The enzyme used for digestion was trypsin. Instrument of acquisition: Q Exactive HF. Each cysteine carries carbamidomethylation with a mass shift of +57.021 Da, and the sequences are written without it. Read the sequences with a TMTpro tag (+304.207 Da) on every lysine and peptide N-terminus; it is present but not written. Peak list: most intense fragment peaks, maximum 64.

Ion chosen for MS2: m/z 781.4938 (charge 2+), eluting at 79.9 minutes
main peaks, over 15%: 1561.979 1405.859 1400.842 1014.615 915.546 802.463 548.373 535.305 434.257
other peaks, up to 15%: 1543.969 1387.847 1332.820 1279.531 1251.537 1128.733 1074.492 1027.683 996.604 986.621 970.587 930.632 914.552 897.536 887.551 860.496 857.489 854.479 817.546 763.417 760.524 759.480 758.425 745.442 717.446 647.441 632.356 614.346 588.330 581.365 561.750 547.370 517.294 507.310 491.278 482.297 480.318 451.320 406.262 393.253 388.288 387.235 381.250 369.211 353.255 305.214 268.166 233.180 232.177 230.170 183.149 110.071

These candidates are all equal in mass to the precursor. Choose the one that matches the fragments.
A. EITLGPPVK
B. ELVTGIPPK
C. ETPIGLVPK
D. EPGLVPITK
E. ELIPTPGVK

C fits best. Looking at matched b and y ions, we get 5 for A, 5 for B, 15 for C, 5 for D and 3 for E.

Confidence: 99%
Peak annotations:
451.320,y1 +K
548.373,y2 +P
647.441,y3 +V
760.524,y4 +L
817.546,y5 +G
930.632,y6 +I
1027.683,y7 +P
1128.733,y8 +T
434.257,b1 +E
535.305,b2 +T
632.356,b3 +P
745.442,b4 +I
802.463,b5 +G
915.546,b6 +L
1014.615,b7 +V
517.294,b2-H2O
614.346,b3-H2O
897.536,b6-H2O
996.604,b7-H2O
406.262,a1
507.310,a2
717.446,a4
887.551,a6
986.621,a7
1561.979,parent
268.166,int PIG
369.211,int TPIG
381.250,int PIGL
480.318,int PIGLV
305.214,tag ion